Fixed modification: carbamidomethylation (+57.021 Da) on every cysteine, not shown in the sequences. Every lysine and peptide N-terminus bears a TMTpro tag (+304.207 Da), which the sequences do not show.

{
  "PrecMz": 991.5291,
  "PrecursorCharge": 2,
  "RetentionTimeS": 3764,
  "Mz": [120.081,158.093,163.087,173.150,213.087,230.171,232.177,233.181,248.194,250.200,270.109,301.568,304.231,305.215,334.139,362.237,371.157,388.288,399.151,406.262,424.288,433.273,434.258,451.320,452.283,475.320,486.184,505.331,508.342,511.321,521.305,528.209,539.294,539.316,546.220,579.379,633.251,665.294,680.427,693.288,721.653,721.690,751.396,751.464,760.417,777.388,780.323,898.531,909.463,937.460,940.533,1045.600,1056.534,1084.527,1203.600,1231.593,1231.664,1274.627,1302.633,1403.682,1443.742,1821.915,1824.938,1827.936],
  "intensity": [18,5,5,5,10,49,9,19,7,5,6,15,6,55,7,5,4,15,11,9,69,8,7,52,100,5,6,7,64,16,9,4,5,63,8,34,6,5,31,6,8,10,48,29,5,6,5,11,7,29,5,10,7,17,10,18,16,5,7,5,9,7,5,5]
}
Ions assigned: 120.08 [immonium F]; 213.09 [internal-PD]; 270.11 [internal-PDG]; 305.22 [cleaved tag]; 334.14 [internal-GEF]; 399.15 [internal-PDGE]; 424.29 [a1]; 451.32 [y1]; 452.28 [b1]; 508.34 [y2]; 511.32 [a2]; 521.31 [b2-18]; 539.32 [b2]; 546.22 [internal-PDGEF]; 579.38 [y3]; 680.43 [y4]; 693.29 [internal-PDGEFF]; 751.40 [b4]; 751.46 [y5]; 898.53 [y6]; 909.46 [a6]; 937.46 [b6]; 1045.60 [y7]; 1056.53 [a7]; 1084.53 [b7]; 1203.60 [a8]; 1231.59 [b8]; 1231.66 [y9]; 1302.63 [b9]; 1403.68 [b10]; 1443.74 [y11]
Possible sequences:
#1 FSPDGEFFATAGK, 0.99
Modifications: only the fixed ones; Precursor error: -0.3 ppm; Explained intensity: 74%; Cleavages seen: 10 of 12; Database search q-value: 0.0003; Source protein: DmX-like protein 1 (Dmxl1, A0A8I5ZU67); Location: 176-188; Stretches of unproven order: P3-D4, G5-E6

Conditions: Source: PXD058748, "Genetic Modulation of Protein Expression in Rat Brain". The sample is from Rattus norvegicus. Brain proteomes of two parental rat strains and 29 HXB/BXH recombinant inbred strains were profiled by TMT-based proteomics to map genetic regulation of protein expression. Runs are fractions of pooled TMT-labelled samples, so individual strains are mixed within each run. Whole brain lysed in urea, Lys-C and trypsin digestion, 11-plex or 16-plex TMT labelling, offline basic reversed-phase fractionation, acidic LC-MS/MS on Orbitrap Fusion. Sample details: material: whole brain. Proteins were cut into peptides with trypsin. Spectra were recorded on Orbitrap Fusion using HCD fragmentation.